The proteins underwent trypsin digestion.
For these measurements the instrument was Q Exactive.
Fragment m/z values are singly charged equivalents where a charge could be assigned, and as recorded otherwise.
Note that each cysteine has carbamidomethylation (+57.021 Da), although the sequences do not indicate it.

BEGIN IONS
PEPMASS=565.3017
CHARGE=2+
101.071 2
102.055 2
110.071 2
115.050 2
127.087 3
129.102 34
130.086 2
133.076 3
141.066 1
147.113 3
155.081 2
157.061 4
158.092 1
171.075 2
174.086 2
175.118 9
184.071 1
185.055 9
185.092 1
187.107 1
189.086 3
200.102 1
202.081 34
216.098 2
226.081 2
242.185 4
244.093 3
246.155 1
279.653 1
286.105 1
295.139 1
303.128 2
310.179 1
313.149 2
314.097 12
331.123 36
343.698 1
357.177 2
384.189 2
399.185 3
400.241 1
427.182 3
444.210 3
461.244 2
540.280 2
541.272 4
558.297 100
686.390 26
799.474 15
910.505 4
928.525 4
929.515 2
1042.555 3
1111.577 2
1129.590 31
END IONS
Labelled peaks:
m/z 175.118: y1 +R
m/z 246.155: y2 +A
m/z 461.244: y4 +SQ
m/z 558.297: y5 +P
m/z 279.653: y5++
m/z 686.390: y6 +K
m/z 343.698: y6++
m/z 799.474: y7 +L
m/z 400.241: y7++
m/z 928.525: y8 +E
m/z 1042.555: y9 +N
m/z 202.081: b2 +SN
m/z 331.123: b3 +E
m/z 444.210: b4 +L
m/z 158.092: y1-NH3
m/z 540.280: y5-H2O
m/z 541.272: y5-NH3
m/z 910.505: y8-H2O
m/z 184.071: b2-H2O
m/z 185.055: b2-NH3
m/z 314.097: b3-NH3
m/z 427.182: b4-NH3
m/z 174.086: a2
m/z 303.128: a3
m/z 1129.590: precursor
m/z 185.092: internal PS
m/z 200.102: internal QA
m/z 216.098: internal SQ
m/z 226.081: internal NE-H2O
m/z 242.185: internal LK
m/z 244.093: internal NE
m/z 295.139: internal PSQ-H2O
m/z 313.149: internal PSQ
m/z 357.177: internal NEL
m/z 384.189: internal PSQA
m/z 101.071: imm. Q
m/z 102.055: imm. E
Ranking: {"SNELKPSQAR": 0.99}
Molecular formula: C46H80N16O17 | Calculated mass: 1128.5887 Da | Error: +0.1 ppm | Explained intensity: 82% | Backbone bonds with an ion: 8 of 9 | Residues the ladder does not order: S7-Q8